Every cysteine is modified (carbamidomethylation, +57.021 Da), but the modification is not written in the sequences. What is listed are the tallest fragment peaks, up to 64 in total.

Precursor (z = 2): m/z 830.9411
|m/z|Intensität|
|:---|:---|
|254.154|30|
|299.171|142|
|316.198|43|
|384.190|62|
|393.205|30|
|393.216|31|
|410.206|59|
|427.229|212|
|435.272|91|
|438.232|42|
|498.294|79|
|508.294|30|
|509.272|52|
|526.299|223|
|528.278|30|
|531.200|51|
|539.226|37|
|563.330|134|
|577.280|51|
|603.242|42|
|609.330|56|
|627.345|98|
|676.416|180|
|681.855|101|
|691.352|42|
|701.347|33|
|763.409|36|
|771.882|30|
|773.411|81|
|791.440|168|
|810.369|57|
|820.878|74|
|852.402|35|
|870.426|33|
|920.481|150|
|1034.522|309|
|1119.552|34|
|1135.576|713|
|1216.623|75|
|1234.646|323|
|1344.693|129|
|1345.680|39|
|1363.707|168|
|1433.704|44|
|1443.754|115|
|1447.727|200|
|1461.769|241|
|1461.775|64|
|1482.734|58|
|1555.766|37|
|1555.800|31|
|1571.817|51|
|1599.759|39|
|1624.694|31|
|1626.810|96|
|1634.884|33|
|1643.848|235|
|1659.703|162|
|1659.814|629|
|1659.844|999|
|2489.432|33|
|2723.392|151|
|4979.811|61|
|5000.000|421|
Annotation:
mz,ion
435.272,y3
563.330,y4
676.416,y5
791.440,y6
920.481,y7
1034.522,y8
1135.576,y9
1234.646,y10
681.855,y11++
1461.769,y12
299.171,b3
427.229,b4
526.299,b5
627.345,b6
870.426,b8
1216.623,y10-H2O
1344.693,y11-H2O
1345.680,y11-NH3
1443.754,y12-H2O
1571.817,y13-H2O
410.206,b4-NH3
508.294,b5-H2O
509.272,b5-NH3
609.330,b6-H2O
Possible sequences: {"AQVQVTNEDLQFIR": "near certain, 99%"}
Modified residues: none | Elemental formula: C72H117N21O24 | Monoisotopic mass: 1659.8580 Da | Matched intensity: 46% | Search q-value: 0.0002 | Precursor neutral mass: 1659.868 Da | Order not fixed by the main ion series: A1-Q2, F12-R14

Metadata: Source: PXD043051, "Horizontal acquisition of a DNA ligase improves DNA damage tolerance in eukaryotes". Sample from Adineta vaga. Sample details: material: whole animal soluble protein extract. Digested with trypsin. The spectra were recorded on timsTOF Pro.